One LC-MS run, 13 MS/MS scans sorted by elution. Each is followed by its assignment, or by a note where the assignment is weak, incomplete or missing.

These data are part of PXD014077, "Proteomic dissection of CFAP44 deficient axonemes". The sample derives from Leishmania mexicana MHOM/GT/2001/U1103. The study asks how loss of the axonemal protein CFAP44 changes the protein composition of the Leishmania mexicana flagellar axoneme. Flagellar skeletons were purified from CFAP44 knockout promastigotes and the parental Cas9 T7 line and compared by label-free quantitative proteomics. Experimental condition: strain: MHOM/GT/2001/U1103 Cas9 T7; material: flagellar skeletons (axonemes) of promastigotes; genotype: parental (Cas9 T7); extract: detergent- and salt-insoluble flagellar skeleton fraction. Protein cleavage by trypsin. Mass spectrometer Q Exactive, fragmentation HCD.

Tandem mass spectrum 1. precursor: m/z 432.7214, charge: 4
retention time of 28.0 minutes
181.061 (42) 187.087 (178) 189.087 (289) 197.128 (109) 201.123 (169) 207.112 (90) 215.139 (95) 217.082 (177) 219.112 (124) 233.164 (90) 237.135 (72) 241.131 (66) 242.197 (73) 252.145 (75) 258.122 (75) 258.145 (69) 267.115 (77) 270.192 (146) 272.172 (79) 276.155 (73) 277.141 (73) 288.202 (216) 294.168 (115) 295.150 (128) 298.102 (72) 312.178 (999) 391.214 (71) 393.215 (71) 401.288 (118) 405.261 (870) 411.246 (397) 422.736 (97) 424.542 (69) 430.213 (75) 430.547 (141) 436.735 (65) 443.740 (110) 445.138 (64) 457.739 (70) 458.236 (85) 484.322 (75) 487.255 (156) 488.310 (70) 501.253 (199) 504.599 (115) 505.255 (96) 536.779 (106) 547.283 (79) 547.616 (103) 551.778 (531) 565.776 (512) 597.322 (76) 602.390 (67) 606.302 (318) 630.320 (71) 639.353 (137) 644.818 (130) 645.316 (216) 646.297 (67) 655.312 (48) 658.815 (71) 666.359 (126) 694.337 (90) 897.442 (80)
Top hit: SELTRREEEWVHR with an M+1 precursor - almost certain, 99%
Marked peaks: {"a2": 189.087, "b2": 217.082, "y2-H2O": 294.168, "y2-NH3": 295.150, "y2": 312.178, "y3": 411.246, "b7++": 436.735, "b8++": 501.253, "y12+++": 547.283, "y12+++ 13C": 547.616, "b9++": 565.776, "y4": 597.322, "b10++": 658.815}

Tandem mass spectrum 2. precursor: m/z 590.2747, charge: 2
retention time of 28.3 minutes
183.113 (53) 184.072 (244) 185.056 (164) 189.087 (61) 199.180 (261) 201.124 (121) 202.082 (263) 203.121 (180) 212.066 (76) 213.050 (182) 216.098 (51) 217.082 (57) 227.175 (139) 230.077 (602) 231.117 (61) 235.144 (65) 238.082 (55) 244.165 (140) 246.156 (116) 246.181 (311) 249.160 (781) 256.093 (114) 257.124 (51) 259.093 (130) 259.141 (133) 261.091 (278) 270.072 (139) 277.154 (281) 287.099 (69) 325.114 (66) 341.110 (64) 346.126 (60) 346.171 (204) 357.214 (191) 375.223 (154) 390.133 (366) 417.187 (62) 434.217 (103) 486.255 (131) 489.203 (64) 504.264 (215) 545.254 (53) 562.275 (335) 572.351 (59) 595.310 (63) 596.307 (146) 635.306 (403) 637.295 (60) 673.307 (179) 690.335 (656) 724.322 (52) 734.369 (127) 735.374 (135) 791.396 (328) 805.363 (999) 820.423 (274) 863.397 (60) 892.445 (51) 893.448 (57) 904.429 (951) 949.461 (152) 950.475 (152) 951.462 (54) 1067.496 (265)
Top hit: NDGTGVMEEVK with an M+1 precursor - almost certain, 99%
Marked peaks: {"a2": 202.082, "b2-H2O": 212.066, "b2-NH3": 213.050, "int(GTG)": 216.098, "b2": 230.077, "y2": 246.181, "b3-NH3": 270.072, "b3": 287.099, "y3-H2O": 357.214, "y3": 375.223, "int(MEE)": 390.133, "y4-H2O": 486.255, "int(VMEE)": 489.203, "y4": 504.264, "y5": 635.306, "y6": 734.369, "y6 13C": 735.374, "y7": 791.396, "y8": 892.445, "y8 13C": 893.448, "y9": 949.461}

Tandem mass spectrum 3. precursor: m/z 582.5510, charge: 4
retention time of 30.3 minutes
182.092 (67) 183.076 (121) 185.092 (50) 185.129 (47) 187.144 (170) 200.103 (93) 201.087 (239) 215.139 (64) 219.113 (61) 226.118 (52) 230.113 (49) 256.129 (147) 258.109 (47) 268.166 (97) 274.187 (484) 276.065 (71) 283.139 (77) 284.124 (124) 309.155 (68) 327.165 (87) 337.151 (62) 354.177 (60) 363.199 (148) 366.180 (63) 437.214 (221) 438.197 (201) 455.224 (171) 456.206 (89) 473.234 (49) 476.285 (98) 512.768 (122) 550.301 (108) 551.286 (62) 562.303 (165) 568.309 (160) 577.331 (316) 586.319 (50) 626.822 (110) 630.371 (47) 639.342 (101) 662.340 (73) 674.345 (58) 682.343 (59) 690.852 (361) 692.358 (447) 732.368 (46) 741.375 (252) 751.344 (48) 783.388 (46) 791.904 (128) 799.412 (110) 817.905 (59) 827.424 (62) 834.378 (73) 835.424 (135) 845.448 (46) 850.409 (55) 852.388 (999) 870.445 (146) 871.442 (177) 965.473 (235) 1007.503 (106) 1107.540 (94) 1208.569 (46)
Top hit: QATATIASTTGAEVHAGERAEVR with an M+1 precursor - almost certain, 99%
Marked peaks: {"b2-H2O": 182.092, "b2-NH3": 183.076, "int(IA)": 185.129, "int(TI-CO)": 187.144, "b2": 200.103, "int(AE)": 201.087, "int(TI)": 215.139, "int(TGA)": 230.113, "int(GAE)": 258.109, "y2": 274.187, "b3-H2O": 283.139, "b3-NH3": 284.124, "b4-H2O": 354.177, "int(EVH)": 366.180, "int(AEVH)": 437.214, "b5-H2O": 455.224, "b5-NH3": 456.206, "b5": 473.234, "y9++": 512.768, "y10++": 562.303, "b6-H2O": 568.309, "b6": 586.319, "y11++": 626.822, "y5": 630.371, "b7-H2O": 639.342, "y12++": 662.340, "y13-NH3++": 682.343, "y13++": 690.852, "y14-H2O++": 732.368, "y14++": 741.375, "y15-NH3++": 783.388, "y15++": 791.904, "y7-NH3": 799.412, "b9-H2O": 827.424, "y16++": 835.424, "y8-NH3": 870.445, "y8-NH3 13C": 871.442, "y9-NH3": 1007.503}

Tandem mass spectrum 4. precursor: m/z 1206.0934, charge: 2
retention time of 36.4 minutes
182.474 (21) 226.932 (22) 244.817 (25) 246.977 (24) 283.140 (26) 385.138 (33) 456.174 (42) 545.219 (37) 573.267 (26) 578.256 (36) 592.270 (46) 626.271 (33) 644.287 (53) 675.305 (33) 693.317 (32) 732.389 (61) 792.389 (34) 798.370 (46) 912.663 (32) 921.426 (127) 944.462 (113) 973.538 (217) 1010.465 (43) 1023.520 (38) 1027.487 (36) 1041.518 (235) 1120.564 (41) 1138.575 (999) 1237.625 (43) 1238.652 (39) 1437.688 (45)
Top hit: AVEDSAAATSAAGAVPPPDANTVEAK with an M+1 precursor - about even, 60%
Marked peaks: {"int(PPPDAN)": 592.270, "b7-H2O": 626.271, "b7": 644.287, "y7": 732.389, "b9-H2O": 798.370, "y9": 944.462, "y10-H2O": 1023.520, "y10": 1041.518, "y11-H2O": 1120.564, "y11": 1138.575, "y12": 1237.625}

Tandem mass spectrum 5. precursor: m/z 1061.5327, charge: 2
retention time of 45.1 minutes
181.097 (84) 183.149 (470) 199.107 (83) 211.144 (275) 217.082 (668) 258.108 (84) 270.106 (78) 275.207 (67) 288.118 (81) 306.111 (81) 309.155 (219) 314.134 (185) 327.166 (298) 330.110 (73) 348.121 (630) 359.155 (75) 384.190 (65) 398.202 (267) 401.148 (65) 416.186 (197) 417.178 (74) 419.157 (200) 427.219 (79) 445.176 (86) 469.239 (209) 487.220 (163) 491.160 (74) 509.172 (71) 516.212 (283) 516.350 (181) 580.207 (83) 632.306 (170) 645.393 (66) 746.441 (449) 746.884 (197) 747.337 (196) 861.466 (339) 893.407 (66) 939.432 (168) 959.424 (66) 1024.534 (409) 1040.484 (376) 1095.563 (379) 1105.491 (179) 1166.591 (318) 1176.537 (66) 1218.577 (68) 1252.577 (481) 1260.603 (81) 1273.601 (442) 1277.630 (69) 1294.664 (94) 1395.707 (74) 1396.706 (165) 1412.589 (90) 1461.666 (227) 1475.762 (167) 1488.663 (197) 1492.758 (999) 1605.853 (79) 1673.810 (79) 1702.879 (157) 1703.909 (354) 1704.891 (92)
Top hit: TDMAPLPTQAAYDTEQLKK with an M+1 precursor - almost certain, 99%
Marked peaks: {"int(PT-H2O)": 181.097, "int(PL-CO)": 183.149, "int(PT)": 199.107, "int(PL)": 211.144, "b2": 217.082, "int(EQ)": 258.108, "y2": 275.207, "int(PTQ-H2O)": 309.155, "int(PTQ)": 327.166, "b3-H2O": 330.110, "b3": 348.121, "int(TEQ)": 359.155, "int(PTQA)": 398.202, "b4-H2O": 401.148, "b4": 419.157, "int(PTQAA)": 469.239, "b5": 516.212, "y4": 516.350, "int(PTQAAY)": 632.306, "y5": 645.393, "y6": 746.441, "y13++": 746.884, "y7": 861.466, "y8": 1024.534, "y9": 1095.563, "y10": 1166.591, "b12": 1260.603, "y11-NH3": 1277.630, "y11": 1294.664, "y12": 1395.707, "y12 13C": 1396.706, "y13": 1492.758, "y14": 1605.853, "y15": 1702.879}

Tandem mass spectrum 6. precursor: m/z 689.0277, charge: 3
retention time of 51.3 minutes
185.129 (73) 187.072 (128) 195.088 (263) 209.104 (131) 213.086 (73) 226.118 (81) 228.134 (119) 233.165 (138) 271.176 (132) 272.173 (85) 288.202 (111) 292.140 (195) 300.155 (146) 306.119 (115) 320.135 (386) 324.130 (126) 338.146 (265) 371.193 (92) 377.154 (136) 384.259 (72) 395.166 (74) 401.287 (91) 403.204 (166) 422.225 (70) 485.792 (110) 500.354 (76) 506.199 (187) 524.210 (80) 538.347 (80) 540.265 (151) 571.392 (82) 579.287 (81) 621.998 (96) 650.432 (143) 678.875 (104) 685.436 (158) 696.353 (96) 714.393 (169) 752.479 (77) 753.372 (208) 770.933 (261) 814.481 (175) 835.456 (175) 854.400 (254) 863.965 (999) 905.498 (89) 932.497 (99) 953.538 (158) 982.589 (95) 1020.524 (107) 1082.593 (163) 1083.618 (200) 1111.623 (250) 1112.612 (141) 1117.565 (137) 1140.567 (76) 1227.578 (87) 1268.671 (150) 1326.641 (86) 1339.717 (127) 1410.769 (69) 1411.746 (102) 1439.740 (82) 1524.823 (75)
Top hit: EAHGELAAWERENAVLLR with an M+1 precursor - almost certain, 99%
Marked peaks: {"int(LA)": 185.129, "int(GE)": 187.072, "int(HG)": 195.088, "int(AH)": 209.104, "y2-NH3": 271.176, "y2": 288.202, "int(GEL)": 300.155, "int(HGE-H2O)": 306.119, "b3-H2O": 320.135, "int(HGE)": 324.130, "b3": 338.146, "int(GELA)": 371.193, "b4-H2O": 377.154, "y3-NH3": 384.259, "b4": 395.166, "y3": 401.287, "y8++": 485.792, "y4": 500.354, "b5-H2O": 506.199, "b5": 524.210, "y5": 571.392, "y16+++": 621.998, "y11++": 678.875, "y6": 685.436, "y12++": 714.393, "y13++": 770.933, "y7": 814.481, "y14++": 835.456, "y15++": 863.965, "y16++": 932.497, "y9-NH3": 1082.593, "y10-NH3": 1268.671, "y11-NH3": 1339.717}

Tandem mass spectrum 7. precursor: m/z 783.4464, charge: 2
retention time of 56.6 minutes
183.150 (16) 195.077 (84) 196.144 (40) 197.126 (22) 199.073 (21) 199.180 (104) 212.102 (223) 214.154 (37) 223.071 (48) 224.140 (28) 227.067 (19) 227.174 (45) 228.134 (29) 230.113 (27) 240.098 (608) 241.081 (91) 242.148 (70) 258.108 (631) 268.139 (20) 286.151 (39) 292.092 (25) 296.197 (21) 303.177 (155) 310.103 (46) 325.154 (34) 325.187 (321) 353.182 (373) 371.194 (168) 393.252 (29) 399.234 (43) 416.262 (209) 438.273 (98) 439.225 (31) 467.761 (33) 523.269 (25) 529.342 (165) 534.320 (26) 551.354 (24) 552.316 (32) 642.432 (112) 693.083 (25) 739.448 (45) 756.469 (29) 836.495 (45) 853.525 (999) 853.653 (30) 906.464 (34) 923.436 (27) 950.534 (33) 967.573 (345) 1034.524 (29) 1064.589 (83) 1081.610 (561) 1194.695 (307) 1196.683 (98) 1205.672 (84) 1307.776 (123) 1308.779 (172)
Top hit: EQLLNNPNLLLQR with an M+1 precursor - almost certain, 99%
Marked peaks: {"int(LL-CO)": 199.180, "int(NP)": 212.102, "int(QL-CO)": 214.154, "int(LL)": 227.174, "int(LN)": 228.134, "a2": 230.113, "b2-H2O": 240.098, "b2-NH3": 241.081, "int(QL)": 242.148, "b2": 258.108, "y2-NH3": 286.151, "y2": 303.177, "int(PNL)": 325.187, "b3-H2O": 353.182, "b3": 371.194, "y3-NH3": 399.234, "y3": 416.262, "int(PNLL)": 438.273, "y4": 529.342, "int(PNLLL)": 551.354, "y5": 642.432, "y6-NH3": 739.448, "y6": 756.469, "y7-NH3": 836.495, "y7": 853.525, "y8-NH3": 950.534, "y8": 967.573, "y9-NH3": 1064.589, "y9": 1081.610, "y10": 1194.695, "y11": 1307.776, "y11 13C": 1308.779}

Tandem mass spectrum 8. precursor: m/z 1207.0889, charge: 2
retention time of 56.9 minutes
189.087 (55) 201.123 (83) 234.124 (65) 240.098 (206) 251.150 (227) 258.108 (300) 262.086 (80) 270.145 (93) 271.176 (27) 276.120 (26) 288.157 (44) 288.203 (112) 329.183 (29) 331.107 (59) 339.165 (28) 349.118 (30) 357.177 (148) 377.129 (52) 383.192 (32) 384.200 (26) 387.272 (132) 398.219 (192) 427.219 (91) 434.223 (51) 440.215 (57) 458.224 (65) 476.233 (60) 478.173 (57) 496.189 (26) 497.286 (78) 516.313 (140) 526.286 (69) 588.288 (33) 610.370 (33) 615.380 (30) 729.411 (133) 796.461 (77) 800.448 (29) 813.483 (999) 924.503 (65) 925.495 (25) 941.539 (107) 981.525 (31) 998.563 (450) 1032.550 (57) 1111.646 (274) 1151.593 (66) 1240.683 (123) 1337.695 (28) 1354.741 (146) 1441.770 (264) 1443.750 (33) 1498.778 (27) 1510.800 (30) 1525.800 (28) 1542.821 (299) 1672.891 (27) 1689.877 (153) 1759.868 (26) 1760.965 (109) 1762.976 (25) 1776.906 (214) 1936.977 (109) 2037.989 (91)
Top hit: STSVTC(cam)SFTSNELGQPTVEVLR with an M+1 precursor - almost certain, 99%
Marked peaks: {"b2": 189.087, "int(VT)": 201.123, "b3-H2O": 258.108, "int(TC(cam))": 262.086, "int(TSV-H2O)": 270.145, "y2-NH3": 271.176, "b3": 276.120, "int(TSV)": 288.157, "y2": 288.203, "int(TC(cam)S-H2O)": 331.107, "int(TC(cam)S)": 349.118, "b4-H2O": 357.177, "y3": 387.272, "int(PTVE)": 427.219, "b5-H2O": 458.224, "b5": 476.233, "int(TC(cam)SF)": 496.189, "y4": 516.313, "int(PTVEV)": 526.286, "y5": 615.380, "y7-NH3": 796.461, "y7": 813.483, "y8-NH3": 924.503, "y8": 941.539, "y9-NH3": 981.525, "y9": 998.563, "y10": 1111.646, "y11": 1240.683, "y12-NH3": 1337.695, "y12": 1354.741, "y13": 1441.770, "y14-NH3": 1525.800, "y14": 1542.821, "y15": 1689.877, "y16-NH3": 1759.868, "y16": 1776.906, "y18": 2037.989}

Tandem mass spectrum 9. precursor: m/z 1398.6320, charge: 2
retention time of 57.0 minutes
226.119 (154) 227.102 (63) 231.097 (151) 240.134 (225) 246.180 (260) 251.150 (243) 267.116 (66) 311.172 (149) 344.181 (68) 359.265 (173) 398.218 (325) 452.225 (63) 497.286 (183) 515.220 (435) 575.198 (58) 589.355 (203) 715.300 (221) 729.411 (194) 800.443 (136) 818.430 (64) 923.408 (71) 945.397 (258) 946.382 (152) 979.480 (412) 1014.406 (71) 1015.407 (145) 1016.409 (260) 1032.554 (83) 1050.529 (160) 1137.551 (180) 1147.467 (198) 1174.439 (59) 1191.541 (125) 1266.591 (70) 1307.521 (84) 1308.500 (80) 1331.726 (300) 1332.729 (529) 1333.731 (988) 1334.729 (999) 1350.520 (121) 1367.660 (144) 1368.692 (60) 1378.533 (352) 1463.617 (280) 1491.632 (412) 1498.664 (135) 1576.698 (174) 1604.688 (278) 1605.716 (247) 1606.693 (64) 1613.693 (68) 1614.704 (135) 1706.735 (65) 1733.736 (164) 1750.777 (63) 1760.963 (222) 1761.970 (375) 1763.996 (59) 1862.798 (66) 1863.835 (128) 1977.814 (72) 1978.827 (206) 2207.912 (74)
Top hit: ERNDAETEAMC(cam)AIIEEDNDTEIVK with an M+1 precursor - almost certain, 98%
Marked peaks: {"y2": 246.180, "int(TEI)": 344.181, "y3": 359.265, "b4": 515.220, "y5": 589.355, "b6": 715.300, "y7": 818.430, "b8": 945.397, "b9": 1016.409, "b10": 1147.467, "y10": 1191.541, "b11": 1307.521, "b12": 1378.533, "a13": 1463.617, "b13": 1491.632, "b14": 1604.688, "b15": 1733.736, "b16": 1862.798, "b17": 1977.814, "b17 13C": 1978.827}

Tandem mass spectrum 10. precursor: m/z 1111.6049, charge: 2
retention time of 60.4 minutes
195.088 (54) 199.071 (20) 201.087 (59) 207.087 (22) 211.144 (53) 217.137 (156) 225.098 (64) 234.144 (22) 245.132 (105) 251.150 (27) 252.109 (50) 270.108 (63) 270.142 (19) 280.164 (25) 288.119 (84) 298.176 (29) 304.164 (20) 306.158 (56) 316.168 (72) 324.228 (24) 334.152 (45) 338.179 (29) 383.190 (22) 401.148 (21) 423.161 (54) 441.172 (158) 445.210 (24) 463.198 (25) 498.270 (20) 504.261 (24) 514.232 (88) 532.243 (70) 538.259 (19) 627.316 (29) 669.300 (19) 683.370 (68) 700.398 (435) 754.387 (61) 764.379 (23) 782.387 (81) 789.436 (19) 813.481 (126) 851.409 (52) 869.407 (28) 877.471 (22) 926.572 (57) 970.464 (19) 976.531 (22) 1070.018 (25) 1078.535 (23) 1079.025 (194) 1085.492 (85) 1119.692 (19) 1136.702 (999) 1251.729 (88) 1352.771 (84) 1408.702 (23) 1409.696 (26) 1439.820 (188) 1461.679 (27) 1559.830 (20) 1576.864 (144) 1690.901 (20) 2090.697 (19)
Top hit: MIAESIHSTDPIIIPVTVER with an M+1 precursor - almost certain, 99%
Marked peaks: {"int(AE)": 201.087, "int(HS-H2O)": 207.087, "int(PI)": 211.144, "a2": 217.137, "int(HS)": 225.098, "b2": 245.132, "int(IH)": 251.150, "int(AES-H2O)": 270.108, "int(PVT-H2O)": 280.164, "int(AES)": 288.119, "int(PVT)": 298.176, "y2": 304.164, "b3": 316.168, "int(PII)": 324.228, "int(SIH)": 338.179, "int(HSTD)": 441.172, "b4": 445.210, "b5-H2O": 514.232, "b5": 532.243, "b6-H2O": 627.316, "y6-NH3": 683.370, "y6": 700.398, "a7": 754.387, "b7-H2O": 764.379, "b7": 782.387, "y7": 813.481, "b8-H2O": 851.409, "y8": 926.572, "b9": 970.464, "b10": 1085.492, "y10": 1136.702, "y11": 1251.729, "y12": 1352.771, "b13": 1408.702, "b13 13C": 1409.696, "y13": 1439.820, "y14-NH3": 1559.830, "y14": 1576.864}

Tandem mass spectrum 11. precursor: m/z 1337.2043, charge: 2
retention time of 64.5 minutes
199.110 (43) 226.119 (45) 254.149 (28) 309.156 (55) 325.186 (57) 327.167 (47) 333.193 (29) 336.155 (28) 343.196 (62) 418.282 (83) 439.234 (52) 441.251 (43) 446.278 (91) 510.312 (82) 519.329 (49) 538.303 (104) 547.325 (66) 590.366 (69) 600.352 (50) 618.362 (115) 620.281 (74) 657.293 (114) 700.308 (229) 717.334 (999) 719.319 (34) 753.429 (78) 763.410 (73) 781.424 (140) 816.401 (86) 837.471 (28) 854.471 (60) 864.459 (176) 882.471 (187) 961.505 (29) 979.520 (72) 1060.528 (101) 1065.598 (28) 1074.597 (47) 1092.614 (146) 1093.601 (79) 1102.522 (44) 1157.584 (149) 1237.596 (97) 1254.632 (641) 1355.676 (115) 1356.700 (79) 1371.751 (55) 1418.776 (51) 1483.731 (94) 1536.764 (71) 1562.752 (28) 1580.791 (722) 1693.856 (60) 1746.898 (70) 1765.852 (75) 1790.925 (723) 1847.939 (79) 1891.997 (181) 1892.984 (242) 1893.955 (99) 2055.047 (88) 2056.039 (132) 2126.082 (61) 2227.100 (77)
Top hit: KFGITAYTPIPGATPPPFVPPC(cam)STR with an M+1 precursor - almost certain, 99%
Marked peaks: {"int(TP)": 199.110, "int(PGA)": 226.119, "int(PGAT)": 327.167, "b3": 333.193, "int(TAY)": 336.155, "int(GITA)": 343.196, "a4": 418.282, "int(PPPF)": 439.234, "int(PPFV)": 441.251, "b4": 446.278, "a5": 519.329, "int(PPPFV)": 538.303, "b5": 547.325, "a6": 590.366, "b6-H2O": 600.352, "b6": 618.362, "y5": 620.281, "y6-NH3": 700.308, "y6": 717.334, "a7": 753.429, "b7-H2O": 763.410, "b7": 781.424, "y7": 816.401, "b8-H2O": 864.459, "b8": 882.471, "b9-H2O": 961.505, "b9": 979.520, "y9": 1060.528, "b10-H2O": 1074.597, "b10": 1092.614, "y10": 1157.584, "y11-NH3": 1237.596, "y11": 1254.632, "y12": 1355.676, "b14": 1418.776, "y14": 1483.731, "y15": 1580.791, "y16": 1693.856, "y17": 1790.925, "y18": 1891.997, "y19": 2055.047, "y19 13C": 2056.039, "y20": 2126.082, "y21": 2227.100}

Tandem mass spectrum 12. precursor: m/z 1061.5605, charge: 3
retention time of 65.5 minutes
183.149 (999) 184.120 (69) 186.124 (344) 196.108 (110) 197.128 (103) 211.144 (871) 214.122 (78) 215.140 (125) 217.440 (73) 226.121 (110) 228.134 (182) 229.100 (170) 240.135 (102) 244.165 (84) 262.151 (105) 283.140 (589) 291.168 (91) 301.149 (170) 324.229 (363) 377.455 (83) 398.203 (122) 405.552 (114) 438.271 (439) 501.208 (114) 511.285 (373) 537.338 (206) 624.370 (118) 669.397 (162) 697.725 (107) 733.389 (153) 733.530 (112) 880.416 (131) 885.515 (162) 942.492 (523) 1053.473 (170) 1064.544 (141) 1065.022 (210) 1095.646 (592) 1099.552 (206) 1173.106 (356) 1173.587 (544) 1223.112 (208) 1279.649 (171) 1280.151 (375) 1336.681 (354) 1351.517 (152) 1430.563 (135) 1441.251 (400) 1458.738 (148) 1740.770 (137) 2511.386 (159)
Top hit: DGKPILNVFAAGDC(cam)AASNERPLPTLAAVASR with an M+1 precursor - highly likely, 90%
Marked peaks: {"y2": 262.151, "b3-H2O": 283.140, "b3": 301.149, "int(PIL)": 324.229, "b4": 398.203, "int(PILN)": 438.271, "b5": 511.285, "int(PILNV)": 537.338, "b6": 624.370, "y7-H2O": 669.397, "y9": 885.515, "y18++": 942.492, "y11": 1095.646, "y22++": 1099.552, "y25++": 1279.649, "y25++ 13C": 1280.151, "y28++": 1441.251}

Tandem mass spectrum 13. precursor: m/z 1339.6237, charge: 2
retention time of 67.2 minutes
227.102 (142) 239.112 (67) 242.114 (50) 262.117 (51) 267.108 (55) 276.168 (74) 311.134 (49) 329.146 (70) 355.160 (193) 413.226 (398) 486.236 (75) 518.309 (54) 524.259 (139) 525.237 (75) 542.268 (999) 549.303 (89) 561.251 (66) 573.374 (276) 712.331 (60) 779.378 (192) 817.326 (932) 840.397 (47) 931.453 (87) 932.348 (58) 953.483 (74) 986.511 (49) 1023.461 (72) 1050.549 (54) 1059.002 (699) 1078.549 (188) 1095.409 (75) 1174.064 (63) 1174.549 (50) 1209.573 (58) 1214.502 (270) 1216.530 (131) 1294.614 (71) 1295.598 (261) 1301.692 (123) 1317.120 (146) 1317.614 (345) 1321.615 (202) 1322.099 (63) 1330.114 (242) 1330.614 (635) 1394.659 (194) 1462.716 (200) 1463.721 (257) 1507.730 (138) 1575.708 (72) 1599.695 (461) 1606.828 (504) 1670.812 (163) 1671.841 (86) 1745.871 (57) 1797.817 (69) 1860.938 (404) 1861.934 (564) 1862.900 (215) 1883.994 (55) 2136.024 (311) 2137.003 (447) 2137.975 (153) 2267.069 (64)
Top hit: TGTSVDIFTRPFFIYDC(cam)DEHTR with an M+1 precursor - highly likely, 90%
Marked peaks: {"int(HT)": 239.112, "b3-H2O": 242.114, "int(EH)": 267.108, "y2": 276.168, "b4-H2O": 329.146, "y3": 413.226, "int(IFTR)": 518.309, "y4-H2O": 524.259, "y4-NH3": 525.237, "y4": 542.268, "b6": 561.251, "y6": 817.326, "y7": 932.348, "y16++": 1059.002, "b10": 1078.549, "y8": 1095.409, "y19++": 1209.573, "parent-H2O++": 1330.114, "parent-NH3++": 1330.614, "y12": 1599.695, "b15": 1745.871, "b16": 1860.938, "b16 13C": 1861.934}